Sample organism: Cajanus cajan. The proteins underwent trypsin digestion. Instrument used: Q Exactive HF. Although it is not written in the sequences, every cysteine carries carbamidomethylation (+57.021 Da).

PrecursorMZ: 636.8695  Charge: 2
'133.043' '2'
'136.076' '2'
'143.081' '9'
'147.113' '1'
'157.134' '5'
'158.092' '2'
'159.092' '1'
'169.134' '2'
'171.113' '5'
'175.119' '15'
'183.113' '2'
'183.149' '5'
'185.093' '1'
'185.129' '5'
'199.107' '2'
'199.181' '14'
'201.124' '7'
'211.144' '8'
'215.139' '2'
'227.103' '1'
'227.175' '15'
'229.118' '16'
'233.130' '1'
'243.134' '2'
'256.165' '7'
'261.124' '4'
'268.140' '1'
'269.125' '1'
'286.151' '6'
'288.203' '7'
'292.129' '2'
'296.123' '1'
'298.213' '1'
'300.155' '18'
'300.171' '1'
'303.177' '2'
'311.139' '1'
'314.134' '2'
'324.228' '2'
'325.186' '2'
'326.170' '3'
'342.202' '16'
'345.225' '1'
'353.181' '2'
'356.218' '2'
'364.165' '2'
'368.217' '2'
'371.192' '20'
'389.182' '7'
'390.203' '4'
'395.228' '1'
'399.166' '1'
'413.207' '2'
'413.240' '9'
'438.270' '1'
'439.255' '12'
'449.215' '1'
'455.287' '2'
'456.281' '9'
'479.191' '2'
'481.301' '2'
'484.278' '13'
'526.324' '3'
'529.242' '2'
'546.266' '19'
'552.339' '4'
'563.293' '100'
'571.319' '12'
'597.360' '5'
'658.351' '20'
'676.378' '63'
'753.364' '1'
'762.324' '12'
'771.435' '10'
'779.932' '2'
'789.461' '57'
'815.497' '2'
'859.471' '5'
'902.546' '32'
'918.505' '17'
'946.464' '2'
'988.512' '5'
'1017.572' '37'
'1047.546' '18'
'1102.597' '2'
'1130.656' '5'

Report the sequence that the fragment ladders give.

The precursor is at m/z 636.8695, its charge is 2+, and its neutral mass is 1271.724 Da.

y series from the C-terminal end, starting value H2O + H+ (19.018):
y1 175.119: +156.101 = R
y2 303.177: +128.058 = Q
y4 563.293: +260.116 = maybe L/I + M(+15.99), or P + Y; order not shown
y5 676.378: +113.085 = L/I
y6 789.461: +113.083 = L/I
y7 902.546: +113.085 = L/I
y8 1017.572: +115.026 = D
y9 1130.656: +113.084 = L/I
Last y ion to whole peptide (MH+): 142.08 = perhaps A + A

Here is the b series, read from the N-terminus and starting from a proton (1.007):
b2 143.081: +142.074 = perhaps A + A
b3 256.165: +113.084 = L/I
b4 371.192: +115.027 = D
b5 484.278: +113.086 = L/I
b6 597.360: +113.082 = L/I

What the steps support is {142.074}LDLLL{260.116}QR; they leave the rest open. Leu and Ile weigh the same, so both are written L.

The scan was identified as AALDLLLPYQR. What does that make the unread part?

AA weighs 142.074, for the gap of 142.074.
PY weighs 260.116, for the gap of 260.116.
Calculated mass 1271.724 Da; observed 1271.724 Da.

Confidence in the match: confident, 99%
Annotated peaks: y1 (175.12); y2 (303.18); y4 (563.29); y5 (676.38); y6 (789.46); y7 (902.55); y8 (1017.57); y9 (1130.66); b2 (143.08); b3 (256.17); b4 (371.19); b5 (484.28); b6 (597.36); y1-NH3 (158.09); y2-NH3 (286.15); y3-NH3 (449.22); y4-NH3 (546.27); b4-H2O (353.18); a5 (456.28); internal AL-CO (157.13); internal LP-CO (183.15); internal AL (185.13); internal LL-CO (199.18); internal LD-CO (201.12); internal LP (211.14); internal LL (227.18); internal LD (229.12); internal PY-CO (233.13); internal PY (261.12); internal YQ (292.13); internal ALD (300.16); internal LLP (324.23); internal LDL (342.20); internal PYQ (389.18); internal ALDL (413.24); internal LDLL (455.29); imm Y (136.08)